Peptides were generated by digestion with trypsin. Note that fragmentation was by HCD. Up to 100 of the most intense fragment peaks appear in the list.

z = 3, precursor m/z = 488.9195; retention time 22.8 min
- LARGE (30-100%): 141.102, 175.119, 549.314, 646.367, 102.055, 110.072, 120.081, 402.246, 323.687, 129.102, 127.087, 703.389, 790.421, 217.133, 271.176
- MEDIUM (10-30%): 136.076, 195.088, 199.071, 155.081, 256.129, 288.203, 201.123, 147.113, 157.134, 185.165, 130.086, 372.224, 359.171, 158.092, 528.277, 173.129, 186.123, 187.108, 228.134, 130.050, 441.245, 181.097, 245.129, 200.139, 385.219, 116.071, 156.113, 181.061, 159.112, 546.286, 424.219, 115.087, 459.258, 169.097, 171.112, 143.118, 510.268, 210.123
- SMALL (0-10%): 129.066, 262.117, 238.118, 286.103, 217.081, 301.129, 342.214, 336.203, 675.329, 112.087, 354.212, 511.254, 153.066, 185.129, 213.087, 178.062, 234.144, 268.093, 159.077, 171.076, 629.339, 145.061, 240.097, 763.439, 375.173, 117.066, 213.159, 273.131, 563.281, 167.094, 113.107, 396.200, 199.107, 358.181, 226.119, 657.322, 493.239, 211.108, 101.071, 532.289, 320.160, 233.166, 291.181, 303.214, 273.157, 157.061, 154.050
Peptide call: [Carbamidomethyl]-KSVSSESGPFNLR
Confidence: 75%
Also possible: K[Carbamidomethyl]SVSSESGPFNLR (10%)
The doubt is over which residue is modified.
Fragment annotation (best match):
y1	175.119
y2	288.203
y3	402.246
y4	549.314
y5	646.367
y5++	323.687
y6	703.389
y7	790.421
b1	186.123
b2	273.157
b3	372.224
b4	459.258
b5	546.286
b6	675.329
y1-NH3	158.092
y2-NH3	271.176
y3-NH3	385.219
y4-NH3	532.289
y5-NH3	629.339
b2-NH3	256.129
b3-H2O	354.212
b4-H2O	441.245
b5-H2O	528.277
b6-H2O	657.322
int. SG-CO	117.066
int. GP-CO	127.087
int. SG	145.061
int. GP	155.081
int. SV-CO	159.112
int. SV-H2O	169.097
int. SV	187.108
int. SE-H2O	199.071
int. NL-CO	200.139
int. SE	217.081
int. PF-CO	217.133
int. NL	228.134
int. PF	245.129
int. FN	262.117
int. PFN	359.171
imm(E)	102.055
imm(R-NH3)	112.087
imm(F)	120.081